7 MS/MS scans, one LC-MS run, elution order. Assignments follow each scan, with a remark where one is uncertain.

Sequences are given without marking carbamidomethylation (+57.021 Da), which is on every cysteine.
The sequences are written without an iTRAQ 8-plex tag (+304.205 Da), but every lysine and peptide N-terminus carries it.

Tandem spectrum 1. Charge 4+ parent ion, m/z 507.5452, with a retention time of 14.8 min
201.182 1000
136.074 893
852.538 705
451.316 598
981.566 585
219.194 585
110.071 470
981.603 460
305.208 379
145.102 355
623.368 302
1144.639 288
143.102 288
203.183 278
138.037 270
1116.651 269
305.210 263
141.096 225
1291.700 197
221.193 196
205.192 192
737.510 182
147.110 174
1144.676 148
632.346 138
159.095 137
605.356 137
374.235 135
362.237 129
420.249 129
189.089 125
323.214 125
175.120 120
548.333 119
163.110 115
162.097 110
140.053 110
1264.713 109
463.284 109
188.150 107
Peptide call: KDEYFLDGK (prob. 90%)
Modified residues: only the fixed ones
Matched peaks:
201.182 1000 ?
136.074 893 imm. Y
852.538 705 b2
451.316 598 y1
981.566 585 b3
219.194 585 ?
110.071 470 ?
981.603 460 ?
305.208 379 ?
145.102 355 ?
623.368 302 y3
1144.639 288 b4
143.102 288 ?
203.183 278 ?
138.037 270 ?
1116.651 269 a4
305.210 263 intact tag
141.096 225 ?
1291.700 197 b5
221.193 196 ?
205.192 192 ?
737.510 182 b1
147.110 174 ?
1144.676 148 ?
632.346 138 ?
159.095 137 ?
605.356 137 y3-H2O
374.235 135 ?
362.237 129 ?
420.249 129 ?
189.089 125 ?
323.214 125 ?
175.120 120 ?
548.333 119 ?
163.110 115 ?
162.097 110 ?
140.053 110 ?
1264.713 109 ?
463.284 109 ?
188.150 107 ?

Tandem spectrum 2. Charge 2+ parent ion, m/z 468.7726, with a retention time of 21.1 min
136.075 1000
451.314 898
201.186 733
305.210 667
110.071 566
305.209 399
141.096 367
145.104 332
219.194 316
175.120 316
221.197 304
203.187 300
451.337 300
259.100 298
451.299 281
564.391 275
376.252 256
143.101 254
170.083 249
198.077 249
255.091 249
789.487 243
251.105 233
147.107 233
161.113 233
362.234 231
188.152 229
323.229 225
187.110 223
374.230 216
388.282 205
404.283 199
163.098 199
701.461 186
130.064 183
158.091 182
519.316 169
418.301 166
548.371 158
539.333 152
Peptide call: unassigned

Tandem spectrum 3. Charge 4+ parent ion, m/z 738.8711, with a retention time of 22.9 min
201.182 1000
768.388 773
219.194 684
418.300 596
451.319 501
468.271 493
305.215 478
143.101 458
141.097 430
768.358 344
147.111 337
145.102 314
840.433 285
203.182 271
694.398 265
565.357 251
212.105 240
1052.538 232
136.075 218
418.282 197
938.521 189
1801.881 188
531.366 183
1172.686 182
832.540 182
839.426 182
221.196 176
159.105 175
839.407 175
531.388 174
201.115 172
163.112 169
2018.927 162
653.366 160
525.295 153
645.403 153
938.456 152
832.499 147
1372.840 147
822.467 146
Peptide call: unknown

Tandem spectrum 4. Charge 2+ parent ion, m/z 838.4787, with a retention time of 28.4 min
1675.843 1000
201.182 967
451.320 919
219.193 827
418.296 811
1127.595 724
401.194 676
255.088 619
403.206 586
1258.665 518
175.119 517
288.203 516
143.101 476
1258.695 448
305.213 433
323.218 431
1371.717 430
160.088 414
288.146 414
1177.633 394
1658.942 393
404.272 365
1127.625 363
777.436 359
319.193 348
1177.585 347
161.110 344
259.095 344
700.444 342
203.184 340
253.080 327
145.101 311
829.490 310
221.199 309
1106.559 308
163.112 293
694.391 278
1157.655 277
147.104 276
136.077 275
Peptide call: LTAQEEVALELR (prob. 80%)
Matched peaks:
1675.843 1000 ?
201.182 967 ?
451.320 919 ?
219.193 827 ?
418.296 811 b1
1127.595 724 ?
401.194 676 ?
255.088 619 ?
403.206 586 ?
1258.665 518 y11
175.119 517 y1
288.203 516 y2
143.101 476 ?
1258.695 448 ?
305.213 433 intact tag
323.218 431 ?
1371.717 430 b10-NH3
160.088 414 ?
288.146 414 ?
1177.633 394 ?
1658.942 393 ?
404.272 365 ?
1127.625 363 ?
777.436 359 ?
319.193 348 ?
1177.585 347 ?
161.110 344 ?
259.095 344 ?
700.444 342 y6
203.184 340 ?
253.080 327 ?
145.101 311 ?
829.490 310 y7
221.199 309 ?
1106.559 308 ?
163.112 293 ?
694.391 278 ?
1157.655 277 ?
147.104 276 ?
136.077 275 ?

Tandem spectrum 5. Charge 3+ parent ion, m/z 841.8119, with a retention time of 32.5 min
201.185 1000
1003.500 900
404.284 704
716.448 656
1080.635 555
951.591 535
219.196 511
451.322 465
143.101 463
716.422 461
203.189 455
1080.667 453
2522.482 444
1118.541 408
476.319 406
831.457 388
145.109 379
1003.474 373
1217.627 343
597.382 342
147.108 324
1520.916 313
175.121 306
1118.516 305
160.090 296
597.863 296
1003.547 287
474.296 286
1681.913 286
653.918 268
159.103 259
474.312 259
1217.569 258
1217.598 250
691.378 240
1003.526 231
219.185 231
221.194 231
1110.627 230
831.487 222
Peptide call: VKDELIVDGNDIELVSR selected as M+1 (prob. 45%); else KDVELFM(ox)GVSNEVK (prob. 15%)
The fragments do not clearly separate these candidates.
Matched peaks, assuming the first:
201.185 1000 ?
1003.500 900 ?
404.284 704 b1
716.448 656 ?
1080.635 555 b4
951.591 535 b3
219.196 511 ?
451.322 465 ?
143.101 463 ?
716.422 461 y6
203.189 455 ?
1080.667 453 ?
2522.482 444 ?
1118.541 408 ?
476.319 406 ?
831.457 388 y7
145.109 379 ?
1003.474 373 ?
1217.627 343 ?
597.382 342 b5^2
147.108 324 ?
1520.916 313 b8
175.121 306 y1
1118.516 305 ?
160.090 296 ?
597.863 296 ?
1003.547 287 ?
474.296 286 y4
1681.913 286 ?
653.918 268 b6^2
159.103 259 ?
474.312 259 ?
1217.569 258 ?
1217.598 250 ?
691.378 240 ?
1003.526 231 ?
219.185 231 ?
221.194 231 ?
1110.627 230 ?
831.487 222 ?

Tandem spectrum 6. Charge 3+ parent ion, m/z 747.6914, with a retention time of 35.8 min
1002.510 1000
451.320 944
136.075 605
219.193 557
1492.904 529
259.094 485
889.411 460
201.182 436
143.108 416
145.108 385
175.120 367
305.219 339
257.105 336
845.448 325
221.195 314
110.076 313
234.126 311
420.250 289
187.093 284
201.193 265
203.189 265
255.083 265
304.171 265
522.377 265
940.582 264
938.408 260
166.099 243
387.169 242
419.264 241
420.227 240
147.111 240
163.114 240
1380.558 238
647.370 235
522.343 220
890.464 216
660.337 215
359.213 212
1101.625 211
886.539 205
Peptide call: unidentified

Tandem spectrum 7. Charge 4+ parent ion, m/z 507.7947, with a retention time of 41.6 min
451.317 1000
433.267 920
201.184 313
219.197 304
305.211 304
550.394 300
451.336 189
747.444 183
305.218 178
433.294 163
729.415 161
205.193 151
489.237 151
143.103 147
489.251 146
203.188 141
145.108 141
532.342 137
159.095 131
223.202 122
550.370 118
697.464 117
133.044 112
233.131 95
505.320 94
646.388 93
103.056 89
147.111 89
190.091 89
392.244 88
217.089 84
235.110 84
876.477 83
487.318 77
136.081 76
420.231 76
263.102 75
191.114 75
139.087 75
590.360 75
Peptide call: unknown

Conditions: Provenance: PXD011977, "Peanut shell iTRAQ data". Taxonomy: Arachis hypogaea. Conditions of this sample: run type: fraction series; material: shell; extract: high-pH reversed-phase peptide fraction; itraq channels: mixed treatment conditions. Enzyme used for proteolysis: trypsin. Run on TripleTOF 5600.